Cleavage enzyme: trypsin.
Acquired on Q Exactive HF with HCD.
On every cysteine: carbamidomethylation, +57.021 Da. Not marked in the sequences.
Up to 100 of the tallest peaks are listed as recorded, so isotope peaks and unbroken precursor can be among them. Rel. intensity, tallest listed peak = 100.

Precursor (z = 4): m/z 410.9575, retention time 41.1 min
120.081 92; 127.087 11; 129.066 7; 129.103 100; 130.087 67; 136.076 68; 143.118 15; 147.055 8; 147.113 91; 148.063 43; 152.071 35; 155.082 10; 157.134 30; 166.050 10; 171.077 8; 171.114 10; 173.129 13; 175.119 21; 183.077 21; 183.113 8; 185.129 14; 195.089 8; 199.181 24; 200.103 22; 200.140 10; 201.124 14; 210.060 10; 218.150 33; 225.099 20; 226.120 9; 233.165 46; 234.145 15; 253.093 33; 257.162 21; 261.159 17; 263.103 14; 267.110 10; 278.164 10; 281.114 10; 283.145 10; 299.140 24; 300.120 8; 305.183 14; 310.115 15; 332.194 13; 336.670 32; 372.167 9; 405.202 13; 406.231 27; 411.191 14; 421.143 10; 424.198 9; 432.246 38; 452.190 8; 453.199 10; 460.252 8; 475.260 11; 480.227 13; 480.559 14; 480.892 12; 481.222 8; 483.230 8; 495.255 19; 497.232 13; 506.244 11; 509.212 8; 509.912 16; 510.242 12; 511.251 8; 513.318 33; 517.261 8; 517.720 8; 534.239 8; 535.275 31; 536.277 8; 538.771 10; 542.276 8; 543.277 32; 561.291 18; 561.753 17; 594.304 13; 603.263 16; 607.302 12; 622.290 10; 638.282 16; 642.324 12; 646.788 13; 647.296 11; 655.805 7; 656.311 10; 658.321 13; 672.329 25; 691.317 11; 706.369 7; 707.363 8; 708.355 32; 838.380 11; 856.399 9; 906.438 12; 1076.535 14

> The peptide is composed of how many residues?
Number of residues: 15.

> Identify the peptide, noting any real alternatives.
IAQDHGISFHETSAK 99%

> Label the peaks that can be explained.
120.08 -> Imm-F, 129.10 -> y1-H2O, 130.09 -> y1-NH3, 147.11 -> y1, 157.13 -> a2, 185.13 -> b2, 200.14 -> y2-H2O, 201.12 -> y2-NH3, 218.15 -> y2, 283.15 -> b5^2+, 305.18 -> y3, 310.12 -> int DHG, 336.67 -> y6^2+, 372.17 -> int SFH, 405.20 -> y11^3+, 406.23 -> y4, 452.19 -> int AQDH, 509.91 -> y14^3+, 510.24 -> y14^3+ 13C, 517.26 -> y5-H2O, 535.28 -> y5, 536.28 -> y5 13C, 538.77 -> y10^2+, 594.30 -> a6, 607.30 -> y11^2+, 622.29 -> b6, 655.81 -> y12-H2O^2+, 656.31 -> y12-NH3^2+, 672.33 -> y6, 906.44 -> y8, 1076.54 -> y10